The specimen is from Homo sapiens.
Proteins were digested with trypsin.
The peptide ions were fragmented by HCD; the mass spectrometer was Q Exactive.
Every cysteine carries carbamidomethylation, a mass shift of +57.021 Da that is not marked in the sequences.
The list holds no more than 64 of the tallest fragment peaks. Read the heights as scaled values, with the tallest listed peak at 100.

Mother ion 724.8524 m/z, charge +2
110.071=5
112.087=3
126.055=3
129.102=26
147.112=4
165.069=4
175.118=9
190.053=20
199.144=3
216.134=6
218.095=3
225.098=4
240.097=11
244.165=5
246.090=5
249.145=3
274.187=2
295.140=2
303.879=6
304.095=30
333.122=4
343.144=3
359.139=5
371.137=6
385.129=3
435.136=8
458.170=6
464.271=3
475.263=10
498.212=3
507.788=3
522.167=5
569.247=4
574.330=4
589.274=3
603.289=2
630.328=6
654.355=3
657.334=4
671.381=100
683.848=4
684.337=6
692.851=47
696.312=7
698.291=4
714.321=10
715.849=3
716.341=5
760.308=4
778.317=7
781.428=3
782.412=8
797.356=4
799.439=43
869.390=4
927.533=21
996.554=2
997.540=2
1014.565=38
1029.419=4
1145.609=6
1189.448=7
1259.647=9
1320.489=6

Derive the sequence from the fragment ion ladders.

The precursor is at m/z 724.8524, its charge is 2+, and its neutral mass is 1447.690 Da.

y-ion ladder, read starting at the C-terminus, from H2O plus a proton (19.018):
y1 175.118: +156.100 = R
y2 274.187: +99.069 = V
y4 475.263: +201.076 = a gap, perhaps N + S
y5 574.330: +99.067 = V
y6 671.381: +97.051 = P
y7 799.439: +128.058 = Q
y8 927.533: +128.094 = K
y9 1014.565: +87.032 = S
y10 1145.609: +131.044 = M
y11 1259.647: +114.038 = N
Delta mass, final y ion to intact peptide (MH+): 189.05 = M(+15.99) with the terminal +42.01

b ladder (N-terminus first), start = proton (1.007):
b1 190.053: +189.046 = M(+15.99) with the terminal +42.01
b2 304.095: +114.042 = N
b3 435.136: +131.041 = M
b4 522.167: +87.031 = S
b6 778.317: +256.150 = a gap, perhaps K + Q

Reading, N- to C-terminus: (ac)-M(ox)NMSKQPV[gap 201.076]VR (unresolved stretches are given as masses).

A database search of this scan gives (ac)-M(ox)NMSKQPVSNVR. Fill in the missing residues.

SN weighs 201.075, for the gap of 201.076.
The peptide's calculated mass is 1447.691 Da.

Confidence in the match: almost certain, 99%
Peak annotations:
175.118	y1+
274.187	y2+
475.263	y4+
574.330	y5+
671.381	y6+
799.439	y7+
927.533	y8+
464.271	y8++
1014.565	y9+
507.788	y9++
1145.609	y10+
1259.647	y11+
630.328	y11++
190.053	b1+
304.095	b2+
435.136	b3+
522.167	b4+
778.317	b6+
654.355	y6-NH3+
781.428	y7-H2O+
782.412	y7-NH3+
996.554	y9-H2O+
997.540	y9-NH3+
240.097	b2-CH4SO+
371.137	b3-CH4SO+
458.170	b4-CH4SO+
714.321	b6-CH4SO+
760.308	b6-H2O+
692.851	parent-CH4SO++
715.849	parent-H2O++
716.341	parent-NH3++
216.134	internal SK
218.095	internal NM-CO
246.090	internal NM
333.122	internal NMS
112.087	immonium R-NH3